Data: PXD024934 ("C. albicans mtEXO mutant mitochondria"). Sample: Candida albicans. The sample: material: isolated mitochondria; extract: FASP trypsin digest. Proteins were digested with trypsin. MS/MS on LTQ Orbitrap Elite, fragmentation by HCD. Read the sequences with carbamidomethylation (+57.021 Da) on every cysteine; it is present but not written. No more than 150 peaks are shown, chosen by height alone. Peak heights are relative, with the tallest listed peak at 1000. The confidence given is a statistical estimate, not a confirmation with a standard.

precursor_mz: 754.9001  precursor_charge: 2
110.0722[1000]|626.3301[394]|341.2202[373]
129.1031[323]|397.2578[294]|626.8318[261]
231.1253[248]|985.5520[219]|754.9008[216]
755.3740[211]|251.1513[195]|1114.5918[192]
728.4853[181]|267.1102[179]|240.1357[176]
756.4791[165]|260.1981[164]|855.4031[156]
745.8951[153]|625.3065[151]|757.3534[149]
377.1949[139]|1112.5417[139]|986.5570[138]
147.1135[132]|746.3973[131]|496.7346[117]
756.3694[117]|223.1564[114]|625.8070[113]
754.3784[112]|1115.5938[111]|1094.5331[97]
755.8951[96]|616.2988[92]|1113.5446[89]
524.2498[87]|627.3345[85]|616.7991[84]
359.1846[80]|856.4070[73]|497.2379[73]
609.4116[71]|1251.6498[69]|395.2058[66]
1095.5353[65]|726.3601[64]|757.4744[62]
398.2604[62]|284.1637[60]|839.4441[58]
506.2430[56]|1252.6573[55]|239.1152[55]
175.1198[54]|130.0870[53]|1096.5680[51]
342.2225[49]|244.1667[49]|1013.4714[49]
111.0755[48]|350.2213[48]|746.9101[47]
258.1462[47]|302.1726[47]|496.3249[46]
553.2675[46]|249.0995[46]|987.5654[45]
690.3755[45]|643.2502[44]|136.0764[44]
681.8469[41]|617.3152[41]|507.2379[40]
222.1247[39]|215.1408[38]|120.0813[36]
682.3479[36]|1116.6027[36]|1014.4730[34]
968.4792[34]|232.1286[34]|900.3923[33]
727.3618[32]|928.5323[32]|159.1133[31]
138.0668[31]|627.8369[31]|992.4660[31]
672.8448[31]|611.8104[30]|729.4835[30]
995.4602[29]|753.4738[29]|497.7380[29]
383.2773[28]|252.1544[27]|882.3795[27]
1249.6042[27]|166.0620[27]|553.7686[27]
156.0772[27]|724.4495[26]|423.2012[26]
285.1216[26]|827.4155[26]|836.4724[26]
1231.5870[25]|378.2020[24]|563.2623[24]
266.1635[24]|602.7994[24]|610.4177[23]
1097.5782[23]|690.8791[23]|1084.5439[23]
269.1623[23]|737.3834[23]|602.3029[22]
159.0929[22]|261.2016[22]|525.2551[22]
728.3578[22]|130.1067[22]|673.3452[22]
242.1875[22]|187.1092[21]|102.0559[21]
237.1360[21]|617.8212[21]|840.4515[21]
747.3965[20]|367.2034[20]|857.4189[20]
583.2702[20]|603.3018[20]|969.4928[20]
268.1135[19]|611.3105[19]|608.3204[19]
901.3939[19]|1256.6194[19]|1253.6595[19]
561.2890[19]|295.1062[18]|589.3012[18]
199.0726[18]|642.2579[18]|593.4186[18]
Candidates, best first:
- EKHEGGFDLVHIK (prob. 99%)
PTMs: none; Formula: C68H105N19O20; Calculated monoisotopic mass: 1507.7783 Da; Error: +4.8 ppm; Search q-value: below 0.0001; Observed mass: 1507.786 Da; Stretches of unproven order: G6-D8
Annotated peaks:
m/z 102.0559: a1
m/z 110.0722: immonium H
m/z 111.0755: immonium H isotope
m/z 120.0813: immonium F
m/z 129.1031: y1-18
m/z 130.0870: y1-17
m/z 130.1067: y1-18 isotope
m/z 147.1135: y1
m/z 223.1564: internal HI-28
m/z 237.1360: internal VH
m/z 239.1152: internal HE-28
m/z 240.1357: b2-18
m/z 242.1875: y2-18
m/z 249.0995: internal HE-18
m/z 251.1513: internal HI
m/z 252.1544: internal HI isotope
m/z 258.1462: b2
m/z 260.1981: y2
m/z 261.2016: y2 isotope
m/z 266.1635: internal KH
m/z 267.1102: internal HE
m/z 268.1135: internal HE isotope
m/z 350.2213: internal LVH
m/z 377.1949: b3-18
m/z 378.2020: b3-18 isotope
m/z 395.2058: b3
m/z 397.2578: y3
m/z 398.2604: y3 isotope
m/z 496.3249: y4
m/z 506.2430: b4-18
m/z 507.2379: b9(2+)
m/z 524.2498: b4
m/z 525.2551: b4 isotope
m/z 563.2623: b5-18
m/z 609.4116: y5
m/z 610.4177: y5 isotope
m/z 616.2988: b11-18(2+)
m/z 616.7991: b11-18(2+) isotope
m/z 625.3065: b11(2+)
m/z 625.8070: b11(2+) isotope
m/z 626.3301: y11(2+)
m/z 626.8318: y11(2+) isotope
m/z 627.3345: y11(2+) 2nd isotope
m/z 627.8369: y11(2+) 3rd isotope
m/z 672.8448: b12-18(2+)
m/z 673.3452: b12-18(2+) isotope
m/z 681.8469: b12(2+)
m/z 682.3479: b12(2+) isotope
m/z 690.3755: y12(2+)
m/z 690.8791: y12(2+) isotope
m/z 745.8951: parent-18(2+)
m/z 746.3973: parent-18(2+) isotope
m/z 754.9008: parent(2+)
m/z 882.3795: b8-18
m/z 900.3923: b8
m/z 901.3939: b8 isotope
m/z 928.5323: y8
m/z 985.5520: y9
m/z 986.5570: y9 isotope
m/z 987.5654: y9 2nd isotope
m/z 995.4602: b9-18
m/z 1013.4714: b9
m/z 1014.4730: b9 isotope
m/z 1084.5439: a10
m/z 1094.5331: b10-18
m/z 1095.5353: b10-18 isotope
m/z 1112.5417: b10
m/z 1113.5446: b10 isotope
m/z 1114.5918: y10
m/z 1115.5938: y10 isotope
m/z 1116.6027: y10 2nd isotope
m/z 1231.5870: b11-18
m/z 1249.6042: b11
m/z 1251.6498: y11
m/z 1252.6573: y11 isotope
m/z 1253.6595: y11 2nd isotope